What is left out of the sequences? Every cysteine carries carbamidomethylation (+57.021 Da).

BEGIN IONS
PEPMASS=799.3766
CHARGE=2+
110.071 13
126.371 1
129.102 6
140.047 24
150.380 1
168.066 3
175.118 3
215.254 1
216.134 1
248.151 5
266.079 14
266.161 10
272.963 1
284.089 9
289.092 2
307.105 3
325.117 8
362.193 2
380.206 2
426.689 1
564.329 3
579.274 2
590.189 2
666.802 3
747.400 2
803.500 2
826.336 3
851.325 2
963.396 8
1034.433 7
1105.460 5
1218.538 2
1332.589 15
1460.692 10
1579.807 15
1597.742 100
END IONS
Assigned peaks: 175.12 y1; 579.27 y4; 826.34 y6; 963.40 y7; 1034.43 y8; 1105.46 y9; 1218.54 y10; 1332.59 y11; 666.80 y11++; 1460.69 y12; 266.16 b2; 380.21 b3; 564.33 b5; 248.15 b2-H2O; 362.19 b3-H2O; 1597.74 precursor; 110.07 Imm-H
Sequence: HKNLAAHCSPCFR
Confidence: 0.99
Other possibilities: none close
Elemental formula: C67H104N24O18S2
Calculated monoisotopic mass: 1596.7402 Da
Precursor mass error: -1.0 ppm
Cleavages seen: 9 of 12
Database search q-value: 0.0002
Precursor neutral mass: 1596.739 Da
Residues whose order the peaks leave open: C8-S9, P10-F12

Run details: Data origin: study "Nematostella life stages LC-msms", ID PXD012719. Organism: Nematostella vectensis. Cleavage enzyme: trypsin. Mass spectrometer used: Q Exactive. Processing: isotope clusters collapsed and converted to charge 1; other peaks left as measured.